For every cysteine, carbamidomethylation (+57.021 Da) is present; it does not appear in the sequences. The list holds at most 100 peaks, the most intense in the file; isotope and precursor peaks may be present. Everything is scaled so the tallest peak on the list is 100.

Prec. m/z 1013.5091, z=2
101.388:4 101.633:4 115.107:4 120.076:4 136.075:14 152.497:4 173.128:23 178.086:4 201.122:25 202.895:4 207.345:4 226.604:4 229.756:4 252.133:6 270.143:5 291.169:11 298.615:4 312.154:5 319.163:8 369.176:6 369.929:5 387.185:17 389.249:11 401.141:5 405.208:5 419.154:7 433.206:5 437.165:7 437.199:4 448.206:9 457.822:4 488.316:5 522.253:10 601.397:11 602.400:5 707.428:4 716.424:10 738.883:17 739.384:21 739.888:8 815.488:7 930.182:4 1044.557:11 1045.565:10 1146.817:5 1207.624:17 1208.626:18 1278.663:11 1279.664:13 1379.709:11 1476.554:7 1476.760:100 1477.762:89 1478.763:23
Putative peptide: SIEGYPTAYNDVDLVTIR (prob. 0.99)
Modifications: none | Explained intensity: 78% | Bond coverage: 12 of 17 | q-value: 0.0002 | Precursor neutral mass: 2025.004 Da | Residues whose order the peaks leave open: S1-I2, E3-G4, N10-D11, T16-R18
Fragment annotation:
- immonium Y, 136.075
- a2, 173.128
- b2, 201.122
- int. PTA-H2O, 252.133
- int. PTA, 270.143
- b3-H2O, 312.154
- b4-H2O, 369.176
- b4, 387.185
- y3, 389.249
- int. YPTA, 433.206
- y4, 488.316
- y5, 601.397
- y5 M+1, 602.400
- y6, 716.424
- y13^2, 738.883
- y13^2 M+1, 739.384
- y13^2 M+2, 739.888
- y7, 815.488
- y9, 1044.557
- y9 M+1, 1045.565
- y10, 1207.624
- y10 M+1, 1208.626
- y11, 1278.663
- y11 M+1, 1279.664
- y12, 1379.709
- y13, 1476.760
- y13 M+1, 1477.762
- y13 M+2, 1478.763

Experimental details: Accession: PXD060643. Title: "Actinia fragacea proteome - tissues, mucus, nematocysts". The sample comes from Actinia fragacea. Experimental condition: extract: SDT buffer protein extract, trypsin digest. Digestion of the proteins employed trypsin. Tandem mass spectra were obtained on Q Exactive HF.